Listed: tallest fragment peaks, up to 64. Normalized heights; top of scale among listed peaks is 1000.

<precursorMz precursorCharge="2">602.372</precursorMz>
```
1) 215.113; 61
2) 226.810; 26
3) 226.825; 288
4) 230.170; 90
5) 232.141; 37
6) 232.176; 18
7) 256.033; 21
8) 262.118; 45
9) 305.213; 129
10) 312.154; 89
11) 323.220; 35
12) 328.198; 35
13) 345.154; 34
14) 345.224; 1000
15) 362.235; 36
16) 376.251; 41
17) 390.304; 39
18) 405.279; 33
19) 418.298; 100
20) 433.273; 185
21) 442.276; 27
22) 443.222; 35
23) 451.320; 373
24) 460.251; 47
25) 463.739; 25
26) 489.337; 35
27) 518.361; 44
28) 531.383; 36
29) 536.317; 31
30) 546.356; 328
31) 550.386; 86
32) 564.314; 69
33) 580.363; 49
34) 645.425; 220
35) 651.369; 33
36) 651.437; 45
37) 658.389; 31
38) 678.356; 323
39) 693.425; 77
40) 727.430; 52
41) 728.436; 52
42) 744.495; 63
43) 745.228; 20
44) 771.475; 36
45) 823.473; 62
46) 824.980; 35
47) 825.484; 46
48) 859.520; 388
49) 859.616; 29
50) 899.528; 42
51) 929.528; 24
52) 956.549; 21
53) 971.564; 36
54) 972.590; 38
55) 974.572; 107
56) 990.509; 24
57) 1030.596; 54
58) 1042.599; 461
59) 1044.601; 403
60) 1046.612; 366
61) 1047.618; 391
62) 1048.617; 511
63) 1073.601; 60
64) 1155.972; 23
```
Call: [+304.2071]-GAIVVDLGR
Probability correct: 0.99
Elemental formula: C47[13C]7H95N13[15N]2O15
Monoisotopic mass: 1202.7308 Da
Backbone bonds with an ion: 7 of 8
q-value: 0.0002
Neutral mass: 1202.729 Da
Peaks accounted for:
* 215.113 = y2-NH3
* 232.141 = y2
* 305.213 = whole tag
* 328.198 = y3-NH3
* 345.224 = y3
* 362.235 = b1
* 405.279 = a2
* 433.273 = b2
* 443.222 = y4-NH3
* 460.251 = y4
* 518.361 = a3
* 546.356 = b3
* 645.425 = b4
* 658.389 = y6
* 744.495 = b5
* 771.475 = y7
* 825.484 = y8-NH3
* 859.520 = b6
Likely also present: [+304.2071]-AGMNPVDYTVK[+304.2071] [z=3] - y1 451.320, y2 550.386, b3 564.314, y3 651.437, b4 678.356, y5 929.528

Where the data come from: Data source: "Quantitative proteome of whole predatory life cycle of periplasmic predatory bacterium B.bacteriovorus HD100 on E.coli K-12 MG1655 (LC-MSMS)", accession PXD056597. The biological material was derived from Bdellovibrio bacteriovorus HD100. Cleavage enzyme: trypsin. Analysis was carried out on Orbitrap Fusion Lumos.